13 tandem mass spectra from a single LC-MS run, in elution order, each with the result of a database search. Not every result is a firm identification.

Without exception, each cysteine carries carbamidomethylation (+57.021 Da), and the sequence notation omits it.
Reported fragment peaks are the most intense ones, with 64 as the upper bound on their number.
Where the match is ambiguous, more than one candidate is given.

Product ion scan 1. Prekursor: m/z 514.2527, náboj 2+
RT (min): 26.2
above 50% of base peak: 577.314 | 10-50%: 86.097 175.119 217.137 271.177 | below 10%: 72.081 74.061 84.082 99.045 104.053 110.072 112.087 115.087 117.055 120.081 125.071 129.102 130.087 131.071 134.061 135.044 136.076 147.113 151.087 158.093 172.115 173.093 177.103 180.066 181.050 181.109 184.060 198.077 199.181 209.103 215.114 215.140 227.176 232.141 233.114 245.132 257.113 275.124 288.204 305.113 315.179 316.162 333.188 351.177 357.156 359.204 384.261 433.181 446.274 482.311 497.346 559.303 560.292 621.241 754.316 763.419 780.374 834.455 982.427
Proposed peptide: not identified

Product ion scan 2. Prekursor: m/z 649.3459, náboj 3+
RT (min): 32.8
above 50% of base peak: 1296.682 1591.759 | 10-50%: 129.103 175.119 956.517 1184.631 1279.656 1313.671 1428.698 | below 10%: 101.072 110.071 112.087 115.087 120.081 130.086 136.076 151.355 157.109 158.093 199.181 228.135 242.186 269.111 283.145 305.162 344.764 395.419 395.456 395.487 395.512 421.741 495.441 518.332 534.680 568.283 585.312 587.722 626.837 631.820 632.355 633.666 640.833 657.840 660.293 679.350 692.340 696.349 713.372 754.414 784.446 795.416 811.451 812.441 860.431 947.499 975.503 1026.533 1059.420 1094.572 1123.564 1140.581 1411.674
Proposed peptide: no confident match
Part of the spectrum fits: RNTNVQVYFR [z=2] - 175.119 is y1, 585.312 is b5, 713.372 is b6, 811.451 is y6, 812.441 is b7, 975.503 is b8, 1026.533 is y8, 1140.581 is y9

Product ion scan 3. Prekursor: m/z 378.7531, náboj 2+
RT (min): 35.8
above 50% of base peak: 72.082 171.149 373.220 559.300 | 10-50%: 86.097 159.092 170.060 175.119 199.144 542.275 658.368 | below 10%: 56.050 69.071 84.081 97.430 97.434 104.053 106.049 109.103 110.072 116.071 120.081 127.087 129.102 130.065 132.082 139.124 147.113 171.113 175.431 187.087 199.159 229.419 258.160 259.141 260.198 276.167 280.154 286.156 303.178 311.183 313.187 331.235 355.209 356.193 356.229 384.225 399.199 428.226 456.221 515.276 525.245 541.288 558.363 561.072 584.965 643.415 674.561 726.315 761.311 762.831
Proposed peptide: IGAAIALK
Reliability: 80%
Fragment ions: 86.097 is imm. L/I, 643.415 is y7, 147.113 is y1, 171.113 is b2, 331.235 is y3, 129.102 is y1-18, 260.198 is y2, 84.081 is imm. K-17, 313.187 is b4

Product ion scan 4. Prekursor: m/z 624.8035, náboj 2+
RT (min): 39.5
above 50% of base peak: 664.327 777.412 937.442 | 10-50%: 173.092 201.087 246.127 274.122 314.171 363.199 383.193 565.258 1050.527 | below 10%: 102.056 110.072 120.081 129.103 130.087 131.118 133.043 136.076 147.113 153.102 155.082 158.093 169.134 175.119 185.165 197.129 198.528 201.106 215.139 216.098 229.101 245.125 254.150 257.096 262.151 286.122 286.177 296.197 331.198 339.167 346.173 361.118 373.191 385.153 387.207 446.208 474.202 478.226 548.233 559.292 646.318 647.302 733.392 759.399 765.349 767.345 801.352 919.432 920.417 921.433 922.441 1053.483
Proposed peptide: VPMGVSMAEAEK
Reliability: 30%
Fragment ions: 102.056 is imm. E, 129.103 is y1-18, 147.113 is y1, 921.433 is y9, 765.349 is y7, 197.129 is b2, 169.134 is a2, 130.087 is y1-17

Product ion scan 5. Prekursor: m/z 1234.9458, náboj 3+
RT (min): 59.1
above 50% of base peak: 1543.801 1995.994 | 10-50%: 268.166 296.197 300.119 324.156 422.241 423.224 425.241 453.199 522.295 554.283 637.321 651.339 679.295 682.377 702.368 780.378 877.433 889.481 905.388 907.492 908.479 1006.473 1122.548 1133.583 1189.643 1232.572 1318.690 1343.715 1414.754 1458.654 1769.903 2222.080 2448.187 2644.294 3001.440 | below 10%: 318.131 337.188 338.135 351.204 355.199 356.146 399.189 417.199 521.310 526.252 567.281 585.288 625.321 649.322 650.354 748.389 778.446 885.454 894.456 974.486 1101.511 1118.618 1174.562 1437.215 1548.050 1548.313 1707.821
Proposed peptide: unknown

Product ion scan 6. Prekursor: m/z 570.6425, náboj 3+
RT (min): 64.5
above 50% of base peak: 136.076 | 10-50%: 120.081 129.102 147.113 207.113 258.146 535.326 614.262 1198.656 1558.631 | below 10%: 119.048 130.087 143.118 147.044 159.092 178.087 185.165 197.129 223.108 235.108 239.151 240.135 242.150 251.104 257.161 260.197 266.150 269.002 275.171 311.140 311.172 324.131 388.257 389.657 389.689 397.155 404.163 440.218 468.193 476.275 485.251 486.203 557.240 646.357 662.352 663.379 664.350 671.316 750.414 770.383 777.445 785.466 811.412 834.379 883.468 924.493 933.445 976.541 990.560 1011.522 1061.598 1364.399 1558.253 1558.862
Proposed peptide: no confident match
Part of the spectrum fits: YSFIHADVIQFLQK [z=3] - 147.113 is y1, 251.104 is b2, 275.171 is y2, 388.257 is y3, 535.326 is y4, 663.379 is y5, 834.379 is b7, 933.445 is b8, 990.560 is y8, 1061.598 is y9, 1198.656 is y10

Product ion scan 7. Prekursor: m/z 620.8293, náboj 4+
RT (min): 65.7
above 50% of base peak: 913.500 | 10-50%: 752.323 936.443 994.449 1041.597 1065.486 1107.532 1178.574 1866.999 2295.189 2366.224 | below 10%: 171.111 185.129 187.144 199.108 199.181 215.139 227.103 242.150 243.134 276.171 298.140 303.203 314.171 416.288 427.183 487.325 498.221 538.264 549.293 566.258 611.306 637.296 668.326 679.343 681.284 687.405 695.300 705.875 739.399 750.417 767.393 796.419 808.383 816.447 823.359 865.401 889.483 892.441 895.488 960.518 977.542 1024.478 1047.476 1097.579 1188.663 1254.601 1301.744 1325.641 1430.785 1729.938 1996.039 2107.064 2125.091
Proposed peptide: no peptide assigned
Part of the spectrum fits: IAGLEEHDALEIFKPEAEALGVK [z=4] - 185.129 is b2, 242.150 is b3, 303.203 is y3, 416.288 is y4, 487.325 is y5, 687.405 is y7, 816.447 is y8, 865.401 is b8, 913.500 is y9, 936.443 is b9, 1041.597 is y10, 1178.574 is b11, 1188.663 is y11, 1301.744 is y12, 1430.785 is y13, 1729.938 is y16, 1866.999 is y17, 1996.039 is y18, 2125.091 is y19, 2295.189 is y21, 2366.224 is y22

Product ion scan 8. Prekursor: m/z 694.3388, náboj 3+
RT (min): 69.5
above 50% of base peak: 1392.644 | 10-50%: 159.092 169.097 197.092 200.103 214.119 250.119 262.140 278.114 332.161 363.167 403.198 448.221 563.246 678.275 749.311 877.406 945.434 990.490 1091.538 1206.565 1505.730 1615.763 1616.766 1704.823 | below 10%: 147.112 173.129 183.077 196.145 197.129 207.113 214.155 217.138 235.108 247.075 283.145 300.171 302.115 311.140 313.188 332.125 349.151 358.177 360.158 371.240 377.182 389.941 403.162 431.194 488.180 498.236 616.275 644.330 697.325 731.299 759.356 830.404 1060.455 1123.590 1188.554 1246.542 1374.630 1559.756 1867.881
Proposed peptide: no peptide assigned

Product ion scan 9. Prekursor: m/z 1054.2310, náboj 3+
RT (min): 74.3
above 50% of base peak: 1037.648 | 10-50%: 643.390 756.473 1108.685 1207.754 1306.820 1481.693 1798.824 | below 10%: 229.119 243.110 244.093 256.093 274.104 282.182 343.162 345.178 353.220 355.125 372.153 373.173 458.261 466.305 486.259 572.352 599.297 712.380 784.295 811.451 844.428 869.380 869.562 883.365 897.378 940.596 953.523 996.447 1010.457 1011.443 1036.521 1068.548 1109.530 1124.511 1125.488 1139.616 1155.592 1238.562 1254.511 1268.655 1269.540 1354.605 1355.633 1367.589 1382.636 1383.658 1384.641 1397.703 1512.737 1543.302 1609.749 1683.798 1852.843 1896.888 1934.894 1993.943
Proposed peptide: no confident match

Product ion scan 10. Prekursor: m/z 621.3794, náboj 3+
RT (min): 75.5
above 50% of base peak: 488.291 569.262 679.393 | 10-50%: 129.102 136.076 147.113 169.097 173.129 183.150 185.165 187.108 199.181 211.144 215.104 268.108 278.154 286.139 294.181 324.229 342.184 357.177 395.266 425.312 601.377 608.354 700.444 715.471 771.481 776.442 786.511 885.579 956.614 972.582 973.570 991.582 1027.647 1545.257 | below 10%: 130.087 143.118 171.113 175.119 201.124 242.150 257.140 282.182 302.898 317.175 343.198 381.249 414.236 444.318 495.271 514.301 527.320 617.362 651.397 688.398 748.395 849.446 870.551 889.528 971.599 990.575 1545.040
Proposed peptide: KPAFYVRITALWKIR
Reliability: 30%
Fragment ions: 488.291 is b8^2, 786.511 is y6, 715.471 is y5, 136.076 is imm. Y, 175.119 is y1

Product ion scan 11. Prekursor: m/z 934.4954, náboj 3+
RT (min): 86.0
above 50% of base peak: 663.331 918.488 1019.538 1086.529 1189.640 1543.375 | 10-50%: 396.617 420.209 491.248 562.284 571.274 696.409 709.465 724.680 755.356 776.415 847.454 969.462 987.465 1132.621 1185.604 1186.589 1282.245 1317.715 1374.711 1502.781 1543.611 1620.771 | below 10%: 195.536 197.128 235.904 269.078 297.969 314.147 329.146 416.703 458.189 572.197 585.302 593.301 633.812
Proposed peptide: no peptide assigned

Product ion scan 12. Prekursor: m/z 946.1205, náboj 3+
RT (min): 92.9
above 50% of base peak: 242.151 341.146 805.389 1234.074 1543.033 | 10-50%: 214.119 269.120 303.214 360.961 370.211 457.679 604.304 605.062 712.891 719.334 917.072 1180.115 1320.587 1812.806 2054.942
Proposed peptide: not identified

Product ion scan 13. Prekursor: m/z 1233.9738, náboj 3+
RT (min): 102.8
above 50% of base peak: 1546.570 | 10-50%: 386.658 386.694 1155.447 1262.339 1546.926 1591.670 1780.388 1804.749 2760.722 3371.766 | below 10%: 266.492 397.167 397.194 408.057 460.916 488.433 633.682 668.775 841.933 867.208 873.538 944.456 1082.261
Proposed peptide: no peptide assigned

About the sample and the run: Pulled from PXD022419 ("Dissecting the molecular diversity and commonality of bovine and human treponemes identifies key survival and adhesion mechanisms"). Conditions of this sample: organism: Treponema phagedenis; material: cell pellet. Peptides were generated by digestion with trypsin. Measured on Q Exactive.